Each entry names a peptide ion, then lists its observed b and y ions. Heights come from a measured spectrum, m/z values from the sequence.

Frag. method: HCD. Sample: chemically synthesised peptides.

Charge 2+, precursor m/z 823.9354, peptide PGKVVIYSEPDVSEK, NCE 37
147.113	143	y1
155.081	74	b2
276.155	54	y2
283.176	754	b3
363.187	353	y3
382.245	742	b4
462.256	361	y4
481.313	385	b5
577.283	34	y5
594.397	150	b6
674.336	999	y6
757.461	49	b7
803.378	67	y7
890.410	263	y8
1053.474	343	y9
1166.558	284	y10
1265.626	225	y11
1364.694	31	y12

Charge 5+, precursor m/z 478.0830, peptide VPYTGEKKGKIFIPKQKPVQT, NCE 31
120.066	999	y1
197.128	278	b2
248.124	226	y2
360.192	20	b3
401.236	15	b11 3+
414.751	22	y7 2+
444.245	231	y4
450.259	36	b12 3+
463.277	512	y8 2+
487.954	130	b13 3+
519.819	42	y9 2+
520.305	68	b14 3+
538.003	47	y14 3+
544.809	76	b10 2+
572.340	146	y5
580.701	147	y15 3+
593.353	216	y10 2+
601.351	33	b11 2+
642.723	223	y17 3+
648.387	131	b17 3+
676.405	644	y18 3+
680.738	234	b18 3+
700.399	180	y6
730.760	319	y19 3+
731.427	404	b13 2+
742.453	106	y13 2+
806.501	411	y14 2+
828.494	82	y7
925.547	306	y8
963.580	29	y17 2+
972.077	37	b17 2+

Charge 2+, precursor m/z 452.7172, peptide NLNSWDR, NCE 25
175.119	58	y1
228.134	259	b2
290.146	52	y2
339.154	10	y5 2+
342.177	32	b3
395.696	31	y6 2+
429.209	12	b4
476.225	78	y3
563.257	251	y4
677.300	999	y5
790.384	44	y6

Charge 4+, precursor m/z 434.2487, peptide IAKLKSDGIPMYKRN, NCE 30
133.061	228	y1
185.128	112	b2
290.664	40	y4 2+
404.710	999	y6 2+
417.257	72	y3
463.787	57	b9 2+
474.590	53	y12 3+
489.763	48	y8 2+
517.289	180	y13 3+
540.968	543	y14 3+
580.320	264	y4
590.793	131	y10 2+
654.840	108	y11 2+
711.382	320	y12 2+
808.413	487	y6
813.483	222	b8

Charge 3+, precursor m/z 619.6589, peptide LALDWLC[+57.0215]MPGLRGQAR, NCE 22
185.128	393	b2
298.213	135	b3
413.239	182	b4
427.751	131	y8 2+
493.272	120	y9 2+
573.287	796	y10 2+
599.319	179	b5
629.829	737	y11 2+
712.403	100	b6
722.869	756	y12 2+
780.382	999	y13 2+
836.924	985	y14 2+
872.433	282	b7
872.443	282	y15 2+
1003.474	17	b8

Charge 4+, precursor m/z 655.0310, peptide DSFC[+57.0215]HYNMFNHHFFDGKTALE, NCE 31
148.060	999	y1
203.066	617	b2
261.145	385	y2
462.669	88	b7 2+
521.584	65	y13 3+
561.324	67	y5
582.788	372	y10 2+
618.346	535	y6
651.317	151	y11 2+
657.633	56	y16 3+
703.320	271	y17 3+
708.339	399	y12 2+
727.274	75	b11 2+
733.373	592	y7
756.663	454	y18 3+
781.873	316	y13 2+
795.804	138	b12 2+
805.686	276	y19 3+
810.288	178	b6
834.697	115	y20 3+
847.393	122	y14 2+
880.441	476	y8
904.415	195	y15 2+
924.331	299	b7
942.872	93	b14 2+
985.946	116	y16 2+
1027.510	242	y9
1028.896	103	b16 2+
1055.371	112	b8
1164.568	178	y10

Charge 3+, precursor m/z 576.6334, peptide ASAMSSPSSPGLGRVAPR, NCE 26
159.076	36	b2
175.119	3	y1
230.114	83	b3
361.154	36	b4
448.186	22	b5
461.783	29	y9 2+
505.299	17	y10 2+
535.218	15	b6
548.815	34	y11 2+
597.341	871	y12 2+
640.857	482	y13 2+
684.373	999	y14 2+
749.893	295	y15 2+
785.412	125	y16 2+
828.928	13	y17 2+

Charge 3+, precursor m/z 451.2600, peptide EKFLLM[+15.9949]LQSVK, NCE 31
147.113	400	y1
246.181	112	y2
258.145	122	b2
287.682	43	y5 2+
333.213	500	y3
361.199	64	y6 2+
405.213	79	b3
417.741	23	y7 2+
461.272	383	y4
518.297	199	b4
574.356	999	y5
611.865	46	y10 2+
631.381	119	b5
721.391	420	y6
778.417	50	b6
834.475	85	y7